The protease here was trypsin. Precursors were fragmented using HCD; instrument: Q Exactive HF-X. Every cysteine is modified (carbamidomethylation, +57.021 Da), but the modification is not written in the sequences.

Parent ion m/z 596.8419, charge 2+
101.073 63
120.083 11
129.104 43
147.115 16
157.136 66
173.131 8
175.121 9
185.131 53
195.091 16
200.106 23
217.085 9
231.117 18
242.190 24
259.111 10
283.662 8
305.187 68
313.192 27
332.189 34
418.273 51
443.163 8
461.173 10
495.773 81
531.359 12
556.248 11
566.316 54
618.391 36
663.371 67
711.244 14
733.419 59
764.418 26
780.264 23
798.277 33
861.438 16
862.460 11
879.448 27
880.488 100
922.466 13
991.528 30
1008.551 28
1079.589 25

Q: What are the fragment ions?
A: 147.115 = y1 +K | 305.187 = y3 +GT | 418.273 = y4 +I | 531.359 = y5 +I | 618.391 = y6 +S | 733.419 = y7 +D | 880.488 = y8 +F | 1008.551 = y9 +Q | 1079.589 = y10 +A | 185.131 = b2 +LA | 313.192 = b3 +Q | 129.104 = y1-H2O | 991.528 = y9-NH3 | 495.773 = y9-H2O²⁺ | 157.136 = a2 | 200.106 = internal AQ | 101.073 = immonium Q | 120.083 = immonium F

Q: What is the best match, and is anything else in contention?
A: LAQFDSIIGTK
Estimated probability: 0.99
Probably mixed in: GHGNDDDSLDTPPFFR (3+, m/z 597.27): 175.121 = y1 | 195.091 = b2 | 566.316 = y4 | 663.371 = y5 | 711.244 = b7 | 764.418 = y6 | 798.277 = b8 | 879.448 = y7